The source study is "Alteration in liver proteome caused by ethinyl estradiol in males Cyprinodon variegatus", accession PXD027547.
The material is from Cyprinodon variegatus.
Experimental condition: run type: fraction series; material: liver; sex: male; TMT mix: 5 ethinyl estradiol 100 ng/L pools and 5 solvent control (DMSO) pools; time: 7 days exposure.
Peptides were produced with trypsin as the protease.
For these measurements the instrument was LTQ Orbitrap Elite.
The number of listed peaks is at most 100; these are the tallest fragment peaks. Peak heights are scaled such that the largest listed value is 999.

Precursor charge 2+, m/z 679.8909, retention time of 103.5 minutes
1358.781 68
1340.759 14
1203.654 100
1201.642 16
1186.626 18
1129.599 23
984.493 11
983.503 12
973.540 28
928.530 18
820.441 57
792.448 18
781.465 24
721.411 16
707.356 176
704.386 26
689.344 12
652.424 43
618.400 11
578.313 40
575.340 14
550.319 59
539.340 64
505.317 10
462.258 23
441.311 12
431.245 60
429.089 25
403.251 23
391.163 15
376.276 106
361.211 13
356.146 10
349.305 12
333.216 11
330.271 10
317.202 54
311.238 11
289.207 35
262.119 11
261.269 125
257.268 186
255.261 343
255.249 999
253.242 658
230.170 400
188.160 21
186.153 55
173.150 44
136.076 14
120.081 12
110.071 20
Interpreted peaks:
376.276: y1+ +K[TMT6plex]
539.340: y2+ +Y
652.424: y3+ +L
781.465: y4+ +E
928.530: y5+ +F
317.202: b1+ +[TMT6plex]-S
431.245: b2+ +N
578.313: b3+ +F
707.356: b4+ +E
820.441: b5+ +L
983.503: b6+ +Y
689.344: b4-H2O+
289.207: a1+
403.251: a2+
550.319: a3+
792.448: a5+
1358.781: prec+
120.081: imm(F)
136.076: imm(Y)
230.170: whole tag
Match: [TMT6plex]-SNFELYK[TMT6plex] (confident, 99%)
PTMs: a TMT 6/10/11-plex tag on the N-terminus and a TMT 6/10/11-plex tag on K7
Molecular formula: C58[13C]8H101N11[15N]2O17
Calculated monoisotopic mass: 1357.7647 Da
Neutral mass: 1357.767 Da
Further peaks fit a co-eluting peptide: [TMT6plex]-MTIEK[TMT6plex]PEELEK[TMT6plex], charge 3, m/z 678.73; its peaks: b2+ 462.258, y2+ 505.317, b3+ 575.340, y3+ 618.400, b4+ 704.386, y6+ 973.540